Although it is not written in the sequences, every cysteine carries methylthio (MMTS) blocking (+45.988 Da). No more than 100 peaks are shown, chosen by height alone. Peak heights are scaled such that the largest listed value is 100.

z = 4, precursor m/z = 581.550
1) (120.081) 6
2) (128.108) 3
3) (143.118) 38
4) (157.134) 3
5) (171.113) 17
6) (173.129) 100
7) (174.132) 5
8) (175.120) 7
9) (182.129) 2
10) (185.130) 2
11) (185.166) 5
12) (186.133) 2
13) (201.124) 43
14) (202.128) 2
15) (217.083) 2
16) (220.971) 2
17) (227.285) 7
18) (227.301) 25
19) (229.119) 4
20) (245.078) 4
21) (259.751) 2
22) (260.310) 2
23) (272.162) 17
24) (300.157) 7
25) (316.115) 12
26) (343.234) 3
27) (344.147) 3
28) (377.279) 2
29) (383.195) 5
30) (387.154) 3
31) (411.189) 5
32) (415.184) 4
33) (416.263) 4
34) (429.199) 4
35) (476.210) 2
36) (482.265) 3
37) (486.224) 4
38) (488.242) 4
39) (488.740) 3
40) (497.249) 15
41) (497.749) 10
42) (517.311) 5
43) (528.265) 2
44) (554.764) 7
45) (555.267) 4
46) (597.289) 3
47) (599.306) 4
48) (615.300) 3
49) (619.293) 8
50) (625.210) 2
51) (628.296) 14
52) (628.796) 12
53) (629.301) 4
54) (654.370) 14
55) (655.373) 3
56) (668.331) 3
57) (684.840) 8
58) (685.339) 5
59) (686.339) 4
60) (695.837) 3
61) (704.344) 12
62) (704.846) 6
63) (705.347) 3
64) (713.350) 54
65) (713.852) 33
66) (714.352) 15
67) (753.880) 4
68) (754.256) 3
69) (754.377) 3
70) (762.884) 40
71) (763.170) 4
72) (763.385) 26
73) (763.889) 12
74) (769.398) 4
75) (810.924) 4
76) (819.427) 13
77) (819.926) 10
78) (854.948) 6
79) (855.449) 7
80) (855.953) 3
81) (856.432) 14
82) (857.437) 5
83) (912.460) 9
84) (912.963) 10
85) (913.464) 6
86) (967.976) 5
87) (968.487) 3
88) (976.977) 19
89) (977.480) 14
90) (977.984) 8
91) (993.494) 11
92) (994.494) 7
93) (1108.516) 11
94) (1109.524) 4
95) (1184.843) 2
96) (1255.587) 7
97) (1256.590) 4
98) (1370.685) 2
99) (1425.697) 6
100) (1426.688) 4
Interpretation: SLAVEDALVGLFDHSDHTLQR
Assignment confidence: near certain, 99%
Also possible: n/a
Mods: none; Chemical formula: C101H159N29O34; Share of listed intensity explained: 88%; Termini: one end was not made by the enzyme; Order taken from the database: S1-L2, L19-Q20
Peaks accounted for: 175.120 [y1], 416.263 [y3], 517.311 [y4], 654.370 [y5], 769.398 [y6], 856.432 [y7], 993.494 [y8], 497.249 [y8 2+], 1108.516 [y9], 554.764 [y9 2+], 1255.587 [y10], 628.296 [y10 2+], 684.840 [y11 2+], 1425.697 [y12], 713.350 [y12 2+], 762.884 [y13 2+], 819.427 [y14 2+], 854.948 [y15 2+], 912.460 [y16 2+], 976.977 [y17 2+], 201.124 [b2], 272.162 [b3], 615.300 [b6], 488.242 [y8-H2O 2+], 619.293 [y10-H2O 2+], 704.344 [y12-H2O 2+], 753.880 [y13-H2O 2+], 967.976 [y17-H2O 2+], 482.265 [b5-H2O], 597.289 [b6-H2O], 668.331 [b7-H2O], 173.129 [a2], 143.118 [int. AV-CO], 157.134 [int. LA-CO], 171.113 [int. AV], 185.130 [int. LA], 217.083 [int. ED-CO], 229.119 [int. VE], 245.078 [int. ED], 300.157 [int. AVE], 316.115 [int. EDA], 344.147 [int. VED], 415.184 [int. AVED], 429.199 [int. EDAL], 120.081 [imm F], 174.132 [a2 isotope], 202.128 [b2 isotope], 488.740 [y8-H2O 2+ isotope], 497.749 [y8 2+ isotope], 555.267 [y9 2+ isotope], 628.796 [y10 2+ isotope], 629.301 [y10 2+ 2nd isotope], 655.373 [y5 isotope], 685.339 [y11 2+ isotope], 704.846 [y12-H2O 2+ isotope], 705.347 [y12-H2O 2+ 2nd isotope], 713.852 [y12 2+ isotope], 714.352 [y12 2+ 2nd isotope], 754.377 [y13-H2O 2+ isotope], 763.385 [y13 2+ isotope], 763.889 [y13 2+ 2nd isotope], 819.926 [y14 2+ isotope], 855.449 [y15 2+ isotope], 855.953 [y15 2+ 2nd isotope], 857.437 [y7 isotope], 912.963 [y16 2+ isotope], 913.464 [y16 2+ 2nd isotope], 977.480 [y17 2+ isotope], 977.984 [y17 2+ 2nd isotope], 994.494 [y8 isotope], 1109.524 [y9 isotope], 1256.590 [y10 isotope]

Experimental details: Origin (species): Arabidopsis thaliana. Sample conditions: strain: Col-0; material: seedlings, 7-day-old; extract: streptavidin pull-down of biotinylated proteins, on-bead trypsin digest. Peptides were generated by digestion with trypsin. The spectra come from Orbitrap Exploris 480, and fragmentation was by HCD.